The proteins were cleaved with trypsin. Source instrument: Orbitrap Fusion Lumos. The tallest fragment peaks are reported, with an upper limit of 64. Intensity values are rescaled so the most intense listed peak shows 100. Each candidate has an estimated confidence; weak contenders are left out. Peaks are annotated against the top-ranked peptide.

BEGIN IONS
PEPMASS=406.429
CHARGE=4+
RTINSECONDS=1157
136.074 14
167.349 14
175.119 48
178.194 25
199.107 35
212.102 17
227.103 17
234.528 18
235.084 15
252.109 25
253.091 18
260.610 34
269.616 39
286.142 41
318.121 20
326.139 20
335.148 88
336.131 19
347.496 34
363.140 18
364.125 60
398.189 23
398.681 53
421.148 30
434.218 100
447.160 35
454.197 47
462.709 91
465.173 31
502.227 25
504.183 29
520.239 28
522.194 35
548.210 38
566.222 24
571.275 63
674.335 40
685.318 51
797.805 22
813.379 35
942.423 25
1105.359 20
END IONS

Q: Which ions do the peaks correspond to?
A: {"y1": 175.119, "y2": 335.148, "y3": 434.218, "y4": 571.275, "y4(2+)": 286.142, "y5": 685.318, "y6": 813.379, "y7": 942.423, "y8(2+)": 520.239, "y2-NH3": 318.121, "y6-NH3(2+)": 398.681, "y7-H2O(2+)": 462.709, "b3-H2O": 364.125, "b4-H2O": 465.173, "b5-H2O": 566.222, "internal TP": 199.107, "internal PE": 227.103, "internal NH": 252.109, "internal DH": 253.091}

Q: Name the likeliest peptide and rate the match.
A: EDHTTPEQNHVC(+57.02)R
Chance of being right: 0.99

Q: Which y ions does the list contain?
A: y1, y2, y3, y4, y5, y6, y7 and y8.

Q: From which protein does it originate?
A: Monocarboxylate transporter 12 (SLC16A12, Q6ZSM3), residues 231 to 243.

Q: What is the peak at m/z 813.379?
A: That peak, m/z 813.379, is y6: the last 6 residues (QNHVCR), charge 1+.

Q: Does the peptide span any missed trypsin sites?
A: Count: 0.